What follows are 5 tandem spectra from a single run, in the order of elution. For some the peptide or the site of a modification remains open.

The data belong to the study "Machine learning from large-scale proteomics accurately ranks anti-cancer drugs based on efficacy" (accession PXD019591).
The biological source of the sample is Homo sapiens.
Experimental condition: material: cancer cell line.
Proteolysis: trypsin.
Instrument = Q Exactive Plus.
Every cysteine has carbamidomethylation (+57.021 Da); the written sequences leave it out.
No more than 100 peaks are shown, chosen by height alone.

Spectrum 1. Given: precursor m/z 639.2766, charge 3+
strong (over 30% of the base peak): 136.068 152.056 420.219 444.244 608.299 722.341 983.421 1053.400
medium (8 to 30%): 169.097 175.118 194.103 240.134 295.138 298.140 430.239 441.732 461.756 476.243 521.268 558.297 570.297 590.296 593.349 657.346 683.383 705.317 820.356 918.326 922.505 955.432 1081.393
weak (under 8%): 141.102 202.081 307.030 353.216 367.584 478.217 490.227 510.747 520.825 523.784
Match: (pyro)-QS(ph)LTHGSSGYINSTGSTR
Certainty: 0.35
Also possible: (pyro)-QSLT(ph)HGSSGYINSTGSTR 0.25; (pyro)-QSLTHGS(ph)SGYINSTGSTR 0.20; (pyro)-QSLTHGSS(ph)GYINSTGSTR 0.05
Source protein: Collagen alpha-1(XVII) chain (COL17A1, Q9UMD9)
Peak identities (best match): 722.341 = y7, 983.421 = b10-H3PO4, 608.299 = y6, 420.219 = y4, 1053.400 = a10, 175.118 = y1, 705.317 = y7-NH3, 590.296 = y6-H2O, 1081.393 = b10, 820.356 = b9-H3PO4, 521.268 = y5, 918.326 = b9, 295.138 = b6-H3PO4^2, 202.081 = internal NS

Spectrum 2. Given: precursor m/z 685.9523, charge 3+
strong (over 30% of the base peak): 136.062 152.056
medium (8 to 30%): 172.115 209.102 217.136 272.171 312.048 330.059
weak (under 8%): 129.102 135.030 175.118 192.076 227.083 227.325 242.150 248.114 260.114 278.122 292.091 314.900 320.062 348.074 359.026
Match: no reliable match

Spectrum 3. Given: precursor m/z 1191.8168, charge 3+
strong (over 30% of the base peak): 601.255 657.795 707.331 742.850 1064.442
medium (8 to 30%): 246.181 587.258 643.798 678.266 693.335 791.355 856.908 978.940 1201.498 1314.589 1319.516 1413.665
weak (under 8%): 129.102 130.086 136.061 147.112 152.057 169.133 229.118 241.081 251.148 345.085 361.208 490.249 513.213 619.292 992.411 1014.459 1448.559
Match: no peptide assigned

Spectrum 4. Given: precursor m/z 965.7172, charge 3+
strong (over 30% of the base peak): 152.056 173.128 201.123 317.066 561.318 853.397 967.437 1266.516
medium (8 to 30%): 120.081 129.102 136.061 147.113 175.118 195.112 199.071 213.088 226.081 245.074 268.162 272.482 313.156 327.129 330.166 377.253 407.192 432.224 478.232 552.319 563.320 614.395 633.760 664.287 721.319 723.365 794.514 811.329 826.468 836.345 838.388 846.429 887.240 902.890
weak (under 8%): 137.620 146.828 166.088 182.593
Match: none found

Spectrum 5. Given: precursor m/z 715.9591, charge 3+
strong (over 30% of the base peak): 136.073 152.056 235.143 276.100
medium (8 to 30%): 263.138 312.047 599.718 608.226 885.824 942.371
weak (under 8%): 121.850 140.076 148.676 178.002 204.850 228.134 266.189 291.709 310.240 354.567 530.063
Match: unassigned